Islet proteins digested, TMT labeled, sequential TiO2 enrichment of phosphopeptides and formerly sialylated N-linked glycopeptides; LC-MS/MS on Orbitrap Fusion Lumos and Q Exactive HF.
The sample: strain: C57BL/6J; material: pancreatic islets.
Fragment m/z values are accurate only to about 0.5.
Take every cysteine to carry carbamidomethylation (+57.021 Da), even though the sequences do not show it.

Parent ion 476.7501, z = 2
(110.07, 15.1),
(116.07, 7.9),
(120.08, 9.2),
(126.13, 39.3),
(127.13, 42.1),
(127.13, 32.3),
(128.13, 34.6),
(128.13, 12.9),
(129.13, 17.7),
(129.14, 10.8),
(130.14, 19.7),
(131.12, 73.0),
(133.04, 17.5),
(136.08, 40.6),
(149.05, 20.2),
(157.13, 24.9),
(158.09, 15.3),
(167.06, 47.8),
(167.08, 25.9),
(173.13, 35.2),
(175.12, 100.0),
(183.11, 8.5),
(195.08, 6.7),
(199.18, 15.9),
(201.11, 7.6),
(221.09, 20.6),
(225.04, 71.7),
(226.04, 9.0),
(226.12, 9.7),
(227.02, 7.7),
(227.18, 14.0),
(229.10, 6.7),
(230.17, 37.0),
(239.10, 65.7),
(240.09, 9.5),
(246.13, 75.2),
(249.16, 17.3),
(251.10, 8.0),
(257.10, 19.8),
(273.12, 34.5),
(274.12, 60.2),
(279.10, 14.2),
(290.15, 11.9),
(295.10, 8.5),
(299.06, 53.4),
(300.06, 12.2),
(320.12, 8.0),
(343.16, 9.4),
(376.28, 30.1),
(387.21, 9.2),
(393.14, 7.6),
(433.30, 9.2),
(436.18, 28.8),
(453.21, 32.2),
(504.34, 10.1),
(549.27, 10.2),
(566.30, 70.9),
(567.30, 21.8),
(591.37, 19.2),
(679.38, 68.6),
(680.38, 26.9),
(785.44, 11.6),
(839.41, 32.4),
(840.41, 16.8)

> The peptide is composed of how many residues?
Peptide length = 7 residues.

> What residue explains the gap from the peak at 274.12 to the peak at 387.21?
The match is leucine or isoleucine (L/I): gap 113.09, residue mass 113.08.

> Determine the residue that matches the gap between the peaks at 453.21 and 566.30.
The gap amounts to 113.09; the matching residue is leucine or isoleucine (L/I) at residue mass 113.08.

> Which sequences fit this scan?
RS(ph)ELLVR
Match probability: 90%
Other possibilities: nothing close

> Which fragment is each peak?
[(157.13, "y1-H2O"), (175.12, "y1"), (274.12, "y2"), (387.21, "y3"), (436.18, "b3-NH3"), (453.21, "b3"), (549.27, "b4-NH3"), (566.30, "b4"), (567.30, "b4 13C"), (679.38, "b5")]

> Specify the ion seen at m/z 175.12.
The peak at m/z 175.12 is the ion y1, which here means the last residue (R), charge 1+.

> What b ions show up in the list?
b3, b4 and b5.

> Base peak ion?
Peak at m/z 175.12, assigned y1: the last residue (R), charge 1+.